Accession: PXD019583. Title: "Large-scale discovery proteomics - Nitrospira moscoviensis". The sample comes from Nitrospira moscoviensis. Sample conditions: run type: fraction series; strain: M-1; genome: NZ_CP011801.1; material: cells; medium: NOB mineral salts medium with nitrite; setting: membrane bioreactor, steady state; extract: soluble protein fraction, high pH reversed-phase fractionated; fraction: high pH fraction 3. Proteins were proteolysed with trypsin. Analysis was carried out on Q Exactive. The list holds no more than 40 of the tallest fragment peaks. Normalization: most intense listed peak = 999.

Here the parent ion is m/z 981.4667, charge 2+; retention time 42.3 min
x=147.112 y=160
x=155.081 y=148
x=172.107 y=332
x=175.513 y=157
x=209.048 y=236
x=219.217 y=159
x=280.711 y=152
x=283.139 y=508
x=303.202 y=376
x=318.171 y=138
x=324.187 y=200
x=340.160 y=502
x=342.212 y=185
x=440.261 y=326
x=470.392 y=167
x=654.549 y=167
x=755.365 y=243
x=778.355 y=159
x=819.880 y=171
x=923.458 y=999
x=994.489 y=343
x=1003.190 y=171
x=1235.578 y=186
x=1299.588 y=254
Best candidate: (-17.03)-QVLGPGQGTM(+15.99)APAGEEHGVK, probability 90%
Modified residues: cyclisation to pyroglutamate on the N-terminus and oxidation on M10
Precursor error: -6.3 ppm
Share of listed intensity explained: 66%
Bonds covered: 8 of 19
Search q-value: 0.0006
Source protein: Cupin type-2 domain-containing protein (NITMOv2_3236, A0A0K2GFA1)
Order not fixed by the main ion series: Q1-L3, G4-Q7, G8-M10, P12-A13, G14-E16, G18-V19
Matched peaks: 147.112 y1, 155.081 GP internal, 283.139 PGQ internal, 303.202 y3, 324.187 b3, 340.160 GPGQ internal, 440.261 y4, 755.365 y7, 819.880 y17(2+), 923.458 y9, 994.489 y10, 1299.588 y13